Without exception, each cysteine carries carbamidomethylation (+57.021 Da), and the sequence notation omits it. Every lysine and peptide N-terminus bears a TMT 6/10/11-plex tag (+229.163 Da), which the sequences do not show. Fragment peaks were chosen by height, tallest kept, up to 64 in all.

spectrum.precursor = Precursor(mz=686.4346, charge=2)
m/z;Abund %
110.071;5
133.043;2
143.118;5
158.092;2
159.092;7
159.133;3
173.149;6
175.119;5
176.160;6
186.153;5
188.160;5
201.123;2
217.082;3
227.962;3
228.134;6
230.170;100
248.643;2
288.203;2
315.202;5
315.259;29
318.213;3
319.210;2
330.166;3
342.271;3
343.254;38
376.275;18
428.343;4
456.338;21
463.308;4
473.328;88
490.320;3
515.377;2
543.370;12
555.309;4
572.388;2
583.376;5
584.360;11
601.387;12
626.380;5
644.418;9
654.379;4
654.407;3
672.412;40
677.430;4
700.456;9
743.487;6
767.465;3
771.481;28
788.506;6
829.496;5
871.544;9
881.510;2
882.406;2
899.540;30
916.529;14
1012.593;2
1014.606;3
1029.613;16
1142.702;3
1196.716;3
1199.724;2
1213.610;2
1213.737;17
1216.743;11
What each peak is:
- y1 +K, 376.28
- y2 +P, 473.33
- y3 +Q, 601.39
- y4 +V, 700.46
- y5 +E, 829.50
- y6 +S, 916.53
- y7 +L, 1029.61
- b1 +I, 343.25
- b2 +L, 456.34
- b3 +S, 543.37
- b4 +E, 672.41
- b5 +V, 771.48
- b6 +Q, 899.54
- y3-H2O, 583.38
- y3-NH3, 584.36
- y7-NH3, 1012.59
- b4-H2O, 654.41
- a1, 315.26
- a2, 428.34
- a3, 515.38
- a4, 644.42
- a5, 743.49
- a6, 871.54
- parent-H2O^2, 677.43
- internal LS, 201.12
- internal SE, 217.08
- internal VQ, 228.13
- internal LSE, 330.17
- cleaved tag, 230.17
What it could be:
  ILSEVQPK - 99%
Elemental formula: C57[13C]8H112N12[15N]2O17; Intensity explained: 78%; Backbone bonds with an ion: 7 of 7; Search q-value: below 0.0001; Precursor neutral mass: 1370.855 Da; Residues the ladder does not order: none

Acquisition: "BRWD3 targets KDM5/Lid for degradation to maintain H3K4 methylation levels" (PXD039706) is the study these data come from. The sample was taken from Drosophila melanogaster. Sample conditions: material: embryos; time: 18-24 h after egg laying; extract: anti-HA immunoprecipitation; mixed conditions: BRWD3-HA IP and Oregon-R control IP, 3 replicates each. Protease for the digest: trypsin. Instrument: Orbitrap Fusion (fragmentation by HCD).